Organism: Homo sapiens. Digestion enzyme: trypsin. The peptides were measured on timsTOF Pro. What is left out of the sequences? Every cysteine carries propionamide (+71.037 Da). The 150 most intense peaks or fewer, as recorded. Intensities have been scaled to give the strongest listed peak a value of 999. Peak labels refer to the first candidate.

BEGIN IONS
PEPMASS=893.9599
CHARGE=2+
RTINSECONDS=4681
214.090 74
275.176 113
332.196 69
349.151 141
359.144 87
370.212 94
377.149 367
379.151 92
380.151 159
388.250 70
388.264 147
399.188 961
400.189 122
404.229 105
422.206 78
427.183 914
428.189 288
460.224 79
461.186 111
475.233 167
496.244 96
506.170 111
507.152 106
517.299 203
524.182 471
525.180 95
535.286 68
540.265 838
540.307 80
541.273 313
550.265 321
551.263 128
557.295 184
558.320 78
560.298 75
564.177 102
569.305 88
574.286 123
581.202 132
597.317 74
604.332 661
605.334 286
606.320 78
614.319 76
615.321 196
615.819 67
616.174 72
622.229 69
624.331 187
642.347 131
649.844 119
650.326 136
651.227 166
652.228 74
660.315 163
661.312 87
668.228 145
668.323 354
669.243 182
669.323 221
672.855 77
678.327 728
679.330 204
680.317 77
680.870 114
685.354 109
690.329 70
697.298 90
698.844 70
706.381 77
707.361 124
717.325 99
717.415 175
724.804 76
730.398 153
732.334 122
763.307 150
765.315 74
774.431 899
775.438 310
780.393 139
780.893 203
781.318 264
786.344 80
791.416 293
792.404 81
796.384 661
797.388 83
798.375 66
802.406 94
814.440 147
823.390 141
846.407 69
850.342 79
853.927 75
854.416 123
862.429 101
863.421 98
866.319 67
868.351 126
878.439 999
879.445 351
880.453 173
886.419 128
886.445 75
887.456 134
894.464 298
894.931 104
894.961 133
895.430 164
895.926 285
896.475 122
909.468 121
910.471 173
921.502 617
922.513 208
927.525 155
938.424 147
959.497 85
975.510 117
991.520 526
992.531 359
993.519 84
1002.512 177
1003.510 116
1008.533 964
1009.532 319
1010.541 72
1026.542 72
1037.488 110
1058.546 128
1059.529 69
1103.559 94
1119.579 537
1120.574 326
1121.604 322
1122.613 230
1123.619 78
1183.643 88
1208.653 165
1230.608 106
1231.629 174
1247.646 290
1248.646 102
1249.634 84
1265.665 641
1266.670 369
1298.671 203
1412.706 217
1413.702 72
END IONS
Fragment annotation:
y3: 332.20
a4: 399.19
a4 iso1: 400.19
b4: 427.18
b4 iso1: 428.19
internal IQM[Oxidation]A: 460.22
b5: 540.27
b5 iso1: 541.27
y5: 550.27
y5 iso1: 551.26
y10²⁺: 560.30
y11-H2O²⁺: 615.32
y11-H2O²⁺ iso1: 615.82
y11²⁺: 624.33
b6-H2O: 650.33
b6: 668.32
b6 iso1: 669.32
y6: 678.33
y6 iso1: 679.33
y12²⁺: 680.87
y13²⁺: 730.40
y7: 791.42
b7: 796.38
b7 iso1: 797.39
y8-CH4SO: 814.44
y8: 878.44
y8 iso1: 879.45
y8 iso2: 880.45
b8: 909.47
y9-CH4SO: 927.53
y9: 991.52
y9 iso1: 992.53
y10: 1119.58
y10 iso1: 1120.57
y11-CH4SO: 1183.64
y11-NH3: 1230.61
y11: 1247.65
y11 iso1: 1248.65
Peptide matches:
#1 [Gln->pyro-Glu]-QTDVLQQLSIQM[Oxidation]ANAK (confidence 0.99)
Modified residues: cyclisation to pyroglutamate on the N-terminus and oxidation on M12; Molecular formula: C75H127N21O27S; Theoretical neutral mass: 1785.8931 Da; Error: +6.8 ppm; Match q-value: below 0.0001; Source protein: Cytoplasmic dynein 1 heavy chain 1 (DYNC1H1, Q14204); Protein positions: 1850-1865; Organism: Homo sapiens; Observed mass: 1785.905 Da; Stretches of unproven order: Q1-D3, M12-A13, N14-K16
Probable second peptide in the scan: NDFM[Oxidation]GSLSFGISELQK (2+), giving y4 517.30, b4 524.18, b5 581.20, y5 604.33, y6 717.42, y7 774.43, b7 781.32, b8 868.35, y8 921.50, y9 1008.53, y11 1208.65, y13 1412.71